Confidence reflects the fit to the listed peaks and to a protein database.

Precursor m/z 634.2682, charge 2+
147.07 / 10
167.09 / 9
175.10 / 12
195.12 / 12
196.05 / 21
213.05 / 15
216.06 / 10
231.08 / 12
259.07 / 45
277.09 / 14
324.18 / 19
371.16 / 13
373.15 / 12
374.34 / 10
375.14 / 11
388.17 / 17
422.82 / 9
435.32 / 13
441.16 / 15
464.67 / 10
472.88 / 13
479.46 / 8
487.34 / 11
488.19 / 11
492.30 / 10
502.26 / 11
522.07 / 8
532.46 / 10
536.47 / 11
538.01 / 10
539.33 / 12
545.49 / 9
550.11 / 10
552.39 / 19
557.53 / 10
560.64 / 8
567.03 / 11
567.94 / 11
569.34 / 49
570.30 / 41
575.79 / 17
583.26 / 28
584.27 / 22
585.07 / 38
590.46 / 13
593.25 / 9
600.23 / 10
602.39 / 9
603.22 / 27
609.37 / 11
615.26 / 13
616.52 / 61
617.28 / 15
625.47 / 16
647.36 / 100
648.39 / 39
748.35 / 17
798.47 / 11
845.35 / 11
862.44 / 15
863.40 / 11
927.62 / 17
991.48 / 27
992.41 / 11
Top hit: EM(+15.99)ENTPDLM(+15.99)R
Certainty: 99%
Also possible: none in contention
Mods: oxidation on M2 and oxidation on M9
Formula: C49H82N14O21S2
Calculated mass: 1266.5220 Da
Precursor error: -0.2 ppm
Intensity explained: 35%
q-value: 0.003
Measured neutral mass: 1266.522 Da
Identified fragments:
| m/z | ion |
|---|---|
| 175.10 | y1 |
| 259.07 | b2-H2O |
| 277.09 | b2 |
| 324.18 | y5 2+ |
| 388.17 | b3-H2O |
| 435.32 | y3 |
| 502.26 | b4-H2O |
| 603.22 | b5-H2O |
| 625.47 | prec-H2O 2+ |
| 647.36 | y5 |
| 648.39 | y5 isotope |
| 748.35 | y6 |
| 845.35 | y7-NH3 |
| 862.44 | y7 |
| 991.48 | y8 |
| 992.41 | y8 isotope |

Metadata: Cell pellets lysed in SDS/DTT buffer at 60 °C, TCA/acetone precipitation, filter-aided sample preparation with Trypsin/LysC digestion; 2D-LC-MS/MS, label-free, on an Orbitrap instrument. Recorded for this sample: organism: Ruminiclostridium cellulolyticum + Desulfovibrio vulgaris + Methanospirillum hungatei + Methanosaeta concilii; strain: H10 + Hildenborough + JF-1 + GP6; material: cells (quad-culture cell pellet); medium: modified VM medium with 10 g/L cellulose. The protease here was trypsin. Which instrument and fragmentation? LTQ Orbitrap Elite and HCD. Low-resolution MS/MS; allow 0.5 m/z on fragment masses.